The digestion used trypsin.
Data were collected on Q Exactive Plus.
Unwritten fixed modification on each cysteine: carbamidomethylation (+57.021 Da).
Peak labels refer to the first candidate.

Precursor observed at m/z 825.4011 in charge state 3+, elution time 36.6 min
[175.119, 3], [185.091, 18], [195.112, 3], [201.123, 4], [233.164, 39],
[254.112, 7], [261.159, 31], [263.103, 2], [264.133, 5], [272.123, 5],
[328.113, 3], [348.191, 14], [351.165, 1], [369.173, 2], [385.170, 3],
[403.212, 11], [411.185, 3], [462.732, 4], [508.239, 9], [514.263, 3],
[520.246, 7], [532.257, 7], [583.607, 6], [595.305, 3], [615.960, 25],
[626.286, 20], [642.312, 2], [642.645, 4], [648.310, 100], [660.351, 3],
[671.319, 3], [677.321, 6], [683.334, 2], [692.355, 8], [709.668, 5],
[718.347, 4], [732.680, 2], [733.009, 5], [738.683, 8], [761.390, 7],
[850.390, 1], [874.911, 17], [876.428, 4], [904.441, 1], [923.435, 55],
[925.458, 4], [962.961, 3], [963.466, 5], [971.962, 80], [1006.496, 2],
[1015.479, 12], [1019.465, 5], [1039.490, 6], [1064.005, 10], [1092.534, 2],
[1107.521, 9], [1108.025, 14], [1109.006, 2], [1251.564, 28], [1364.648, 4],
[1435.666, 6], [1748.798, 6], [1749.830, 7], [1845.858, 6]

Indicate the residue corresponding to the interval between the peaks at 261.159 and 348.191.
The match is serine (S): gap 87.032, residue mass 87.032.

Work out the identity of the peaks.
175.119 y_1 +R | 403.212 y_3 +PM | 532.257 y_4 +E | 660.351 y_5 +K | 761.390 y_6 +T | 462.732 y_7^2 +Y | 520.246 y_8^2 +D | 1251.564 y_10 +PD | 626.286 y_10^2 | 1364.648 y_11 +L | 718.347 y_12^2 +A | 1748.798 y_15 +PTD | 874.911 y_15^2 | 1845.858 y_16 +P | 923.435 y_16^2 | 1015.479 y_18^2 +SP | 1064.005 y_19^2 +P | 709.668 y_19^3 | 1107.521 y_20^2 +S | 738.683 y_20^3 | 261.159 b_2 +FL | 348.191 b_3 +S | 514.263 b_5-H2O | 1092.534 b_11-H2O | 962.961 b_18-H2O^2 | 963.466 b_18-NH3^2 | 233.164 a_2 | 185.091 SP internal | 195.112 PP internal | 201.123 LS internal | 254.112 SPS-H2O internal | 272.123 SPS internal | 328.113 PDD internal | 369.173 SPSP internal | 385.170 PTDA internal | 411.185 PPTD internal | 508.239 DYTK internal | 595.305 PPTDAL internal | 1108.025 y_20^2+i

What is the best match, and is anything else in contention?
FLSPSPPPTDALPDDYTKEPMR
Estimated confidence: 99%